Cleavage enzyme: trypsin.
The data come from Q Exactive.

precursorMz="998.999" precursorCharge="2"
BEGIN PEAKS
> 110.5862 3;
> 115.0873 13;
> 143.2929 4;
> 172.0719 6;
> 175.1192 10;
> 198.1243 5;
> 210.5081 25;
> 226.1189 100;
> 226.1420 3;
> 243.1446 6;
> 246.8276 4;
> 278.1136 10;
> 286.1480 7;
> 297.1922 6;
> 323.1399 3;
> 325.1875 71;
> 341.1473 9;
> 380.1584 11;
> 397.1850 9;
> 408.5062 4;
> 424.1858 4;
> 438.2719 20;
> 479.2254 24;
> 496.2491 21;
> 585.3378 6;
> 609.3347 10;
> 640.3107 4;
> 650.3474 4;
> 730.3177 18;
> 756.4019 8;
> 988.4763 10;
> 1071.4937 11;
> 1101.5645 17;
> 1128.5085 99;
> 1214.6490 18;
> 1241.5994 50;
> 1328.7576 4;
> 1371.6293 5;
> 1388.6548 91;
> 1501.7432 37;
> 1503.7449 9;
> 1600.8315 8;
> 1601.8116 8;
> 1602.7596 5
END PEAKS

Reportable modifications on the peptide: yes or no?
No, none.

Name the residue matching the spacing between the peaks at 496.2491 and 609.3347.
The match is leucine or isoleucine (L/I): gap 113.0856, residue mass 113.0841.

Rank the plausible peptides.
GNPQVIFIGNNISSSYMR
Confidence: 99%
Also possible: none close

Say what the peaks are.
175.1192 is y1; 730.3177 is y6; 1071.4937 is y9; 1128.5085 is y10; 1241.5994 is y11; 1388.6548 is y12; 1501.7432 is y13; 1600.8315 is y14; 172.0719 is b2; 397.1850 is b4; 496.2491 is b5; 609.3347 is b6; 756.4019 is b7; 1371.6293 is y12-17; 380.1584 is b4-17; 479.2254 is b5-17; 198.1243 is int(PQ-28); 226.1189 is int(PQ); 325.1875 is int(PQV); 438.2719 is int(PQVI); 585.3378 is int(PQVIF)